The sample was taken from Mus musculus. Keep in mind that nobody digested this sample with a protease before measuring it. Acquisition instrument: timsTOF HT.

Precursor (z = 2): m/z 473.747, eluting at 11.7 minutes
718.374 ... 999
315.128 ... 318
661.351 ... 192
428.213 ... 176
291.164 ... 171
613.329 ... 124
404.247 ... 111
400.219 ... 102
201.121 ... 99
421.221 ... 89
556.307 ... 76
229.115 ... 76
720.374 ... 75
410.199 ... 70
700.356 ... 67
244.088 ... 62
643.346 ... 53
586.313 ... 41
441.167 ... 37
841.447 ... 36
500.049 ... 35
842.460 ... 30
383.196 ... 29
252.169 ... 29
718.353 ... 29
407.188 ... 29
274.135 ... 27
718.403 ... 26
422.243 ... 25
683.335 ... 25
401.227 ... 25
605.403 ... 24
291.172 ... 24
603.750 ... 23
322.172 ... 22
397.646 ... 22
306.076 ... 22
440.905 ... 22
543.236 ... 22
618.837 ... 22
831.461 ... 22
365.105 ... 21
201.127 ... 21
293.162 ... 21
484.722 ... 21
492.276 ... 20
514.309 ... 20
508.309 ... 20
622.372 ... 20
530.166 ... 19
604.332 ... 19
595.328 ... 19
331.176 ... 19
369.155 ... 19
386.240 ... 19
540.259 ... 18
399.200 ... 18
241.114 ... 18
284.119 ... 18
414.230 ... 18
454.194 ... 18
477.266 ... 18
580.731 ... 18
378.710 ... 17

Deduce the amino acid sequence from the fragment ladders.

Converting the precursor at m/z 473.747 (2+) to neutral mass gives 945.479 Da.

y ions: C-terminus first, starting mass water plus a proton (19.018):
y(n) 291.164: +272.146 = a stretch that the mass alone does not identify
y(n) 404.247: +113.083 = L/I
y(n) 604.332: +200.085 = a gap that fits A + E (order open)
y(n) 661.351: +57.019 = G
y(n) 718.374: +57.023 = G
y(n) 831.461: +113.087 = L/I
From the final y ion to the whole peptide (MH+): 115.03 = D

b ions in order from the N-terminus, measured from a proton (1.007):
b2 229.115: +228.108 = a gap that fits D + L/I, or E + V, or M + P (order open)
b(n) 543.236: +314.121 = a gap that fits Q + W (order open)
b(n) 841.447: +298.211 = a stretch that the mass alone does not identify
From the final b ion to the full peptide (MH+, water subtracted): 87.03 = S

Across the two ladders, b 841.447 to the complement of y 291.164: 185.12 = a gap that fits G + K (order open)

Combined: DLGG[200.085 Da]L[185.12 Da]S. These steps give only the mass of each gap. Each L may be isoleucine.

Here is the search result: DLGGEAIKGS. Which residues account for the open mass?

The gap of 200.085 is EA, calculated 200.080.
The gap of 185.12 is KG, calculated 185.116.
Its calculated mass is 945.477 Da, and the precursor gives 945.479.

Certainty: very strong
Peak annotations: 291.16 [y3]; 404.25 [y4]; 604.33 [y6]; 661.35 [y7]; 331.18 [y7(2+)]; 718.37 [y8]; 831.46 [y9]; 229.12 [b2]; 543.24 [b6]; 841.45 [b9]; 421.22 [b9(2+)]; 274.14 [y3-NH3]; 386.24 [y4-H2O]; 586.31 [y6-H2O]; 643.35 [y7-H2O]; 322.17 [y7-H2O(2+)]; 700.36 [y8-H2O]; 454.19 [b5-H2O]; 201.12 [a2]; 315.13 [int(GGEA)]